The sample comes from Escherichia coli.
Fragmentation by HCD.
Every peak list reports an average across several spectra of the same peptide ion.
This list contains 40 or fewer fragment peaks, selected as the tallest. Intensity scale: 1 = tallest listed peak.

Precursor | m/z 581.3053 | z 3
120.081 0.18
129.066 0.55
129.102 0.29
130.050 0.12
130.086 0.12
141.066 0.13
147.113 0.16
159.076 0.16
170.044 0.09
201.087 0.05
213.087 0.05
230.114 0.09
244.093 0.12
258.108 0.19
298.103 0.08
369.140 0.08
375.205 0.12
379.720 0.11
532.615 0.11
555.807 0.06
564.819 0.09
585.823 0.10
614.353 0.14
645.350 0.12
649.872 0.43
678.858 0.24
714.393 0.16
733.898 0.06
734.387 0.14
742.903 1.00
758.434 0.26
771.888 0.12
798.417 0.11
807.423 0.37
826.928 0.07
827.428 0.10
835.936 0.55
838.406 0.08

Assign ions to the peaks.
147.113 [y1]; 375.205 [y3]; 645.350 [y5]; 758.434 [y6]; 379.720 [y6++]; 564.819 [y9++]; 614.353 [y10++]; 649.872 [y11++]; 714.393 [y12++]; 742.903 [y13++]; 807.423 [y14++]; 835.936 [y15++]; 129.066 [b2]; 258.108 [b3]; 129.102 [y1-H2O]; 130.086 [y1-NH3]; 733.898 [y13-H2O++]; 734.387 [y13-NH3++]; 826.928 [y15-H2O++]; 827.428 [y15-NH3++]; 230.114 [a3]; 201.087 [internal EA]; 244.093 [internal GEG]

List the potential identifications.
AGEGEAVRVDLNRPMK [near certain]

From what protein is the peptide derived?
Fumarate hydratase class I, aerobic (fumA, P0AC33), residues 353 to 368.

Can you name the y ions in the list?
y1, y3, y5, y6, y9, y10, y11, y12, y13, y14 and y15.